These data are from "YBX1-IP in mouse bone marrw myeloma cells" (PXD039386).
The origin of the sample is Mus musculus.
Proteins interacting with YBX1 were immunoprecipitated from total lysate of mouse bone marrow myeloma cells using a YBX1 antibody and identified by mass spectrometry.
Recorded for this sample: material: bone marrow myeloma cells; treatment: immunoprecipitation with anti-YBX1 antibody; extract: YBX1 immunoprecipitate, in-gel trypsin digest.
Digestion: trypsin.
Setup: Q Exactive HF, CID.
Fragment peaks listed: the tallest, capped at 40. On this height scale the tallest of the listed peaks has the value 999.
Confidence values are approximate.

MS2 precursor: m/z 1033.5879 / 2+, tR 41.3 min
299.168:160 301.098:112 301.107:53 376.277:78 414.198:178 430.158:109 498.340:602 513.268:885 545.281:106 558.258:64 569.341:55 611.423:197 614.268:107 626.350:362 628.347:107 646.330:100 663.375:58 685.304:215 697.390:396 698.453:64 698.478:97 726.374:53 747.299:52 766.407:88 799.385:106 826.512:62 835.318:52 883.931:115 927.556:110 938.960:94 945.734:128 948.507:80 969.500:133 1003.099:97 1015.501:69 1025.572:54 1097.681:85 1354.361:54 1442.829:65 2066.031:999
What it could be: {"[Carbamidomethyl]-LQDVLASNAGLTQSIPILR": "75%", "another sequence or form": "25%"}
Measured neutral mass: 2065.161 Da
Fragment annotation:
mz,ion
498.340,y4
611.423,y5
698.453,y6
826.512,y7
927.556,y8
1097.681,y10
299.168,b2
414.198,b3
513.268,b4
626.350,b5
697.390,b6
969.500,b9
766.407,b7-H2O